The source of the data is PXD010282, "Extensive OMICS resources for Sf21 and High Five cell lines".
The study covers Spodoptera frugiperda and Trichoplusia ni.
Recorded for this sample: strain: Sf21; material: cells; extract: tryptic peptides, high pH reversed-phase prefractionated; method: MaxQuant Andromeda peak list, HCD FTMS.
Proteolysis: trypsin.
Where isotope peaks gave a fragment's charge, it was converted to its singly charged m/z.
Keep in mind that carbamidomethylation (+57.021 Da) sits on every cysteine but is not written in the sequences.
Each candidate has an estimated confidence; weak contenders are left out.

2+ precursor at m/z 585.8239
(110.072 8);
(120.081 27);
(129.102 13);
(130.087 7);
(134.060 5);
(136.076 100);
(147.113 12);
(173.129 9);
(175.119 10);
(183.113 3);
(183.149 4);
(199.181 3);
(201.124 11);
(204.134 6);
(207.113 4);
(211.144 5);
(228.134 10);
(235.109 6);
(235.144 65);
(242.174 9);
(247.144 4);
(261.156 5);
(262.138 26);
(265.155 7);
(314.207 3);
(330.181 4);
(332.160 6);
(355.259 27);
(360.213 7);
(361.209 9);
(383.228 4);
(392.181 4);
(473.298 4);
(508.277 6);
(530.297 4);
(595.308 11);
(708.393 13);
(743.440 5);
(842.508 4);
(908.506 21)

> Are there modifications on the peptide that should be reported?
No, there is none to report.

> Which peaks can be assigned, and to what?
147.113 (y(1) +K), 262.138 (y(2) +D), 361.209 (y(3) +V), 508.277 (y(4) +F), 595.308 (y(5) +S), 708.393 (y(6) +L), 908.506 (y(8) +SI), 129.102 (y(1)-H2O), 130.087 (y(1)-NH3), 332.160 (b(3)-H2O), 235.144 (a(2)), 173.129 (int. SI-CO), 183.113 (int. SI-H2O), 201.124 (int. SI), 207.113 (int. SF-CO), 235.109 (int. SF), 247.144 (int. FV), 314.207 (int. SIL), 120.081 (immonium F), 136.076 (immonium Y)

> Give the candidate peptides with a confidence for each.
YVSILSFVDK
Assignment confidence: firm, 99%
Other possibilities: none

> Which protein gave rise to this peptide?
26S proteasome regulatory subunit 4 (LOC118275905, A0A2H1W1T9, Spodoptera frugiperda), residues 131 to 140; it is shared, with other genes numbering 1.

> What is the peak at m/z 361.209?
The ion y(3) accounts for m/z 361.209: the last 3 residues (VDK), charge 1+.